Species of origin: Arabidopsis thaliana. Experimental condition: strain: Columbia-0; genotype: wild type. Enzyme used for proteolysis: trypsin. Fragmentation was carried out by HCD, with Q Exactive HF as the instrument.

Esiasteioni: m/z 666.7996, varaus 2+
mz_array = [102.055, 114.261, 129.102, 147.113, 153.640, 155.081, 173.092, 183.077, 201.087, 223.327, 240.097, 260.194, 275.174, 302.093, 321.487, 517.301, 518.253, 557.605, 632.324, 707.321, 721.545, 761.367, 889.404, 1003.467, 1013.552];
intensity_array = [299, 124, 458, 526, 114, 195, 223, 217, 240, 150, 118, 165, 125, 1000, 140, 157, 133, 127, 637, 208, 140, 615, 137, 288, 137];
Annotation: y1 +K (147.113), y2 +I (260.194), y4 +EQ (517.301), y5 +D (632.324), y6 +E (761.367), y8 +NQ (1003.467), b2 +EA (201.087), y1-H2O (129.102), b2-H2O (183.077), a1 (102.055), a2 (173.092)
Likeliest peptide: EAENQEDEQIK, 99%
Formula: C53H85N15O25 | Error: +0.4 ppm | Intensity explained: 57% | Bond coverage: 7 of 10 | Measured neutral mass: 1331.585 Da | Order taken from the database: E1-A2, N4-Q5, E8-Q9